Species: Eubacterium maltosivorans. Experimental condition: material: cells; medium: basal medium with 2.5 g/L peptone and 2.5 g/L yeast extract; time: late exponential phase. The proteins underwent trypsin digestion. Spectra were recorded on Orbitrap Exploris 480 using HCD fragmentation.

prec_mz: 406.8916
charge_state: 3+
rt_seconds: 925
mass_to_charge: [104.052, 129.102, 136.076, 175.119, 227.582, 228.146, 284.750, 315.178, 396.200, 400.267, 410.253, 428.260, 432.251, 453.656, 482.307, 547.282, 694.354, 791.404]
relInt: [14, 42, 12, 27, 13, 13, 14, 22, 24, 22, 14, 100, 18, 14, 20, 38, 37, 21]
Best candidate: RASIPFDKER (confidence 99%)
PTMs: none
Molecular formula: C53H87N17O16
Calculated mass: 1217.6517 Da
Matched intensity: 72%
Bonds covered: 7 of 9
Organism: Eubacterium maltosivorans
Fragment annotation: b4 (428.26) | y4 (547.28) | y5 (694.35) | y1 (175.12) | y6^2+ (396.20) | a4 (400.27) | b3 (315.18) | y6 (791.40) | y3 (432.25) | b4-H2O (410.25) | b2 (228.15)